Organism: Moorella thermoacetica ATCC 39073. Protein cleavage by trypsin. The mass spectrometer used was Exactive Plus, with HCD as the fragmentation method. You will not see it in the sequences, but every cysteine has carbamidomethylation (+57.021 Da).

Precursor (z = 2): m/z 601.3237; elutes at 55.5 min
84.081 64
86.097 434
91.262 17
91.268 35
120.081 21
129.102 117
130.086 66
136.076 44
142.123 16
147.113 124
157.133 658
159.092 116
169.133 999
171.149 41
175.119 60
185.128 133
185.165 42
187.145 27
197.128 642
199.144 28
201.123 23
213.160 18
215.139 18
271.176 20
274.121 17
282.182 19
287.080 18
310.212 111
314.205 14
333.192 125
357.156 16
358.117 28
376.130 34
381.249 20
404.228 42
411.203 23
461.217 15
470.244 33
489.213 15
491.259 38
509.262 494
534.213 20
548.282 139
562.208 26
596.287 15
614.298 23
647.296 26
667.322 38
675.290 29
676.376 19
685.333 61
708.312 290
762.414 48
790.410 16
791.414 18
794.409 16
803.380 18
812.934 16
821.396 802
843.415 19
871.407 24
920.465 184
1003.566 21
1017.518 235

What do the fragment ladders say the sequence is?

Precursor (2+) at m/z 601.3237: neutral mass 1200.633 Da.

Start at 19.018 (water plus a proton) and follow the y series from the C-terminus:
y1 147.113: +128.095 = K
y2 333.192: +186.079 = W
y3 404.228: +71.036 = A
y4 491.259: +87.031 = S
y5 548.282: +57.023 = G
y6 708.312: +160.030 = C(+57.02)
y7 821.396: +113.084 = L/I
y8 920.465: +99.069 = V
y9 1017.518: +97.053 = P
Mass difference, last y ion to MH+: 184.12 = perhaps A + L/I (order unknown)

b series | from N-terminus | start H+ (1.007):
b2 185.128: +184.121 = perhaps A + L/I (order unknown)
b3 282.182: +97.054 = P
b4 381.249: +99.067 = V

The steps fix [184.121]PVLCGSAWK, where a mass stands for residues that they leave open. Any L could be I.

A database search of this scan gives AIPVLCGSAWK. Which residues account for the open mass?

- AI: calculated 184.121, observed 184.121
Calculated mass 1200.633 Da; observed 1200.633 Da.

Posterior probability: 0.99
Peak assignments: 84.08 = immonium K-NH3; 86.10 = immonium L/I; 129.10 = y1-H2O; 130.09 = y1-NH3; 147.11 = y1; 157.13 = a2; 159.09 = immonium W; 169.13 = int PV-CO; 185.13 = b2; 185.17 = int VL-CO; 197.13 = int PV; 213.16 = int VL; 274.12 = int LC; 282.18 = b3; 310.21 = int IPV; 333.19 = y2; 376.13 = int CGSA; 381.25 = b4; 404.23 = y3; 411.20 = y7^2; 470.24 = int PVLC; 491.26 = y4; 509.26 = y9^2; 548.28 = y5; 614.30 = int PVLCGS; 708.31 = y6; 803.38 = y7-H2O; 821.40 = y7; 920.47 = y8; 1017.52 = y9